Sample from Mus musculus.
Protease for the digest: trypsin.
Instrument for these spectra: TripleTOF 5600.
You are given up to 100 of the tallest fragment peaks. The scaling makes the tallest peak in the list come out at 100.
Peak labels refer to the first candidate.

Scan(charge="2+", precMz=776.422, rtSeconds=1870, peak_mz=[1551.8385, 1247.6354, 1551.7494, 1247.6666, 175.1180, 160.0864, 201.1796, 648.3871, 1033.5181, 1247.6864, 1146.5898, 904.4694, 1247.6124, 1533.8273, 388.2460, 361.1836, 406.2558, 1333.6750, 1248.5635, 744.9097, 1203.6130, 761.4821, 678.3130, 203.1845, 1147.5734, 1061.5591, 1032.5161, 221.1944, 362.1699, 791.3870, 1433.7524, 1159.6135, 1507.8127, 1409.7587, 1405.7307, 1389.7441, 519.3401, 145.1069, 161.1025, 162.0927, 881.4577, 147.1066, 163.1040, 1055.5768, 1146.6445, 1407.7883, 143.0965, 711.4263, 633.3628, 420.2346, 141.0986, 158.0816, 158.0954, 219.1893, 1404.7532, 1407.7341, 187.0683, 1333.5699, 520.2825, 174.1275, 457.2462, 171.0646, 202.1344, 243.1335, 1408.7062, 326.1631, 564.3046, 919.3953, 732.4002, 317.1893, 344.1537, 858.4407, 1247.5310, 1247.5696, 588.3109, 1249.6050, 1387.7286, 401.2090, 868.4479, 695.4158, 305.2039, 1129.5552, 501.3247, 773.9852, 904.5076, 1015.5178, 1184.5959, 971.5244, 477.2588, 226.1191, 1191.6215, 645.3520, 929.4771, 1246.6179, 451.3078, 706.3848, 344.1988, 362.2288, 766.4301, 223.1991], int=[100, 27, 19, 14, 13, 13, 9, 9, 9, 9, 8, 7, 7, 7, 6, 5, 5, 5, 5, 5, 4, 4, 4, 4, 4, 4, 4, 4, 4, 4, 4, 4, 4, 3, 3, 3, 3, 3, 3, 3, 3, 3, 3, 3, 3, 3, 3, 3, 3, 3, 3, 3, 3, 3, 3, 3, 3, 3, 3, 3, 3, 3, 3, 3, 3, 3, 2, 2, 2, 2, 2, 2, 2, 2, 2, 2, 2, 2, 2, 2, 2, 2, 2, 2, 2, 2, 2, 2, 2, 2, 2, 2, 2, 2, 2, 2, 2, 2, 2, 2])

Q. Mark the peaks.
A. [(175.1180, "y1 +R"), (361.1836, "y3 +GE"), (678.3130, "y6 +STE"), (791.3870, "y7 +I"), (904.4694, "y8 +L"), (1033.5181, "y9 +E"), (1146.5898, "y10 +L"), (406.2558, "b1 +(itraq8)-T"), (519.3401, "b2 +L"), (648.3871, "b3 +E"), (761.4821, "b4 +L"), (158.0954, "y1-NH3"), (344.1537, "y3-NH3"), (1015.5178, "y9-H2O"), (1129.5552, "y10-NH3"), (501.3247, "b2-H2O"), (1551.8385, "p")]

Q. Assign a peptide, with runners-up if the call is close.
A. (itraq8)-TLELISTEGER [probable, 90%]

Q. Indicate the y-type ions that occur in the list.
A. y1, y3, y6, y7, y8, y9 and y10.